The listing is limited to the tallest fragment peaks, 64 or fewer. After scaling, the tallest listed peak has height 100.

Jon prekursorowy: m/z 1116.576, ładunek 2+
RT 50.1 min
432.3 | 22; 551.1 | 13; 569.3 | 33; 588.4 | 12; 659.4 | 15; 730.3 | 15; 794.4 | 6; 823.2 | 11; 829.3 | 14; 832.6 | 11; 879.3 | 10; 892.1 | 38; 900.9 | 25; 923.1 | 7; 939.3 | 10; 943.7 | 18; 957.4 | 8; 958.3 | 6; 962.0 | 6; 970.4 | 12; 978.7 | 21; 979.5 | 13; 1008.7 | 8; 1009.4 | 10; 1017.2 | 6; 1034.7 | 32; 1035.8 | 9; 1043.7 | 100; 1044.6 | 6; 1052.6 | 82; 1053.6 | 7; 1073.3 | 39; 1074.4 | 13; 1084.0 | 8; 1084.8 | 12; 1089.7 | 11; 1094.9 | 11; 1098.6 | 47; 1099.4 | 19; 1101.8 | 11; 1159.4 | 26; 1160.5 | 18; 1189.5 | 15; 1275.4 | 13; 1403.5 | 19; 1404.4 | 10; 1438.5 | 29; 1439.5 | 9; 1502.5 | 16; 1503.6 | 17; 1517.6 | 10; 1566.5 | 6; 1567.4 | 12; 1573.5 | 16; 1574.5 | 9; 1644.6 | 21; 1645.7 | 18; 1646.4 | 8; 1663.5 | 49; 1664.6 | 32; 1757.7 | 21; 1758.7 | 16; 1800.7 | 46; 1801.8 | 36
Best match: KSTDHPKYSDMIVAAIQAEK
Probability: 0.99
Modifications: none
Monoisotopic mass: 2231.1256 Da
Bonds covered: 13 of 19
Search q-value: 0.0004
Taxon: Homo sapiens
Observed mass: 2231.137 Da
Residues whose order the peaks leave open: T3-D4, S9-D10, M11-I12, Q17-K20
Marked peaks: {"y5": 588.4, "y6": 659.4, "y7": 730.3, "y8": 829.3, "y10": 1073.3, "y12": 1275.4, "y13": 1438.5, "y14": 1566.5, "y15": 1663.5, "y15(2+)": 832.6, "y16": 1800.7, "y16(2+)": 900.9, "y18(2+)": 1008.7, "y19(2+)": 1052.6, "b4": 432.3, "b5": 569.3, "b7": 794.4, "b8": 957.4, "b10": 1159.4, "b12": 1403.5, "b13": 1502.5, "b14": 1573.5, "b15": 1644.6, "b16": 1757.7, "b16(2+)": 879.3, "b5-H2O": 551.1, "b8-H2O": 939.3, "b19(2+) or y19-H2O(2+)": 1043.7, "y10+i": 1074.4, "b10+i": 1160.5, "b12+i": 1404.4, "y13+i": 1439.5, "b13+i": 1503.6, "b14+i": 1574.5, "b15+i": 1645.7, "y15+i": 1664.6, "b16+i": 1758.7, "y16+i": 1801.8}

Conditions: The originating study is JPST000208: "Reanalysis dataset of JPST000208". Species of origin: Homo sapiens. Peptides were produced with trypsin as the protease. Data acquired on LTQ Orbitrap Velos. Fragments were measured at unit resolution, so match them within 0.5 m/z.